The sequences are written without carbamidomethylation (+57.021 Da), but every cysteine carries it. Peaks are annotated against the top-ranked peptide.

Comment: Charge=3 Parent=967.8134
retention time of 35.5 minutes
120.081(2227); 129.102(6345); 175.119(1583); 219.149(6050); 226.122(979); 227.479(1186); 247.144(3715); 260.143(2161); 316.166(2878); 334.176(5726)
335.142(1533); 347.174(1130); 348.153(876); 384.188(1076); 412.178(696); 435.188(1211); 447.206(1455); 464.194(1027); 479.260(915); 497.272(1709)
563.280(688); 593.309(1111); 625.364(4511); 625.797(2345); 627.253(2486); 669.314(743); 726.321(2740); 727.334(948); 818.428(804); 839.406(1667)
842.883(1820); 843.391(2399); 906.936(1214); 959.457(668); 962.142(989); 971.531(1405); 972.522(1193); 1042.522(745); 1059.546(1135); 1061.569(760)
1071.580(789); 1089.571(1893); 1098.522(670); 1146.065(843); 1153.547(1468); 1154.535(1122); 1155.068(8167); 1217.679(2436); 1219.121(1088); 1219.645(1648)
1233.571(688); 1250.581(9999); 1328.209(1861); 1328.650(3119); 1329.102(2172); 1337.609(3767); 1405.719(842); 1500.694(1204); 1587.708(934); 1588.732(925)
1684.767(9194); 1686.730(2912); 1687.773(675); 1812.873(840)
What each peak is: 175.12 y1 +R; 464.19 y3 +EC; 627.25 y4 +Y; 726.32 y5 +V; 839.41 y6 +I; 1153.55 y9 +GEQ; 1250.58 y10 +P; 625.80 y10 2+; 1337.61 y11 +S; 669.31 y11 2+; 1500.69 y12 +Y; 1587.71 y13 +S; 1684.77 y14 +P; 842.88 y14 2+; 1812.87 y15 +K; 906.94 y15 2+; 1042.52 y18 2+ +GTL; 1155.07 y20 2+ +PQ; 1219.12 y21 2+ +K; 247.14 b2 +FV; 334.18 b3 +S; 593.31 b5 +MK; 818.43 b7 +PQ; 1089.57 b10 +GTL; 1217.68 b11 +K; 1219.65 b22 2+; 1233.57 y10-NH3; 1146.07 y20-H2O 2+; 316.17 b3-H2O; 447.21 b4-H2O; 959.46 b9-NH3; 1071.58 b10-H2O; 219.15 a2; 962.14 precursor-NH3 3+; 260.14 int(MK); 347.17 int(SMK); 384.19 int(PQGT); 435.19 int(PSYS); 497.27 int(PQGTL); 625.36 int(PQGTLK); 120.08 immonium F; 843.39 y14 2+ isotope
Hits: {"FVSMKPQGTLKPSYSPGEQIVYECR": 0.99}
Modified residues: only the fixed ones | Molecular formula: C129H201N33O39S2 | Monoisotopic mass: 2900.4201 Da | Share of listed intensity explained: 75% | Backbone bonds with an ion: 17 of 24 | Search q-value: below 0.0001 | Stretches of unproven order: F1-V2, P6-Q7, G8-L10, G17-Q19, E23-C24

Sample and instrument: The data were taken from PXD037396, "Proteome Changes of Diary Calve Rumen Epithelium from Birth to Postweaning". The sample is from Bos taurus. The sample: strain: Holstein; material: rumen epithelium. Protease for the digest: trypsin. Recorded with HCD fragmentation (instrument: Q Exactive HF).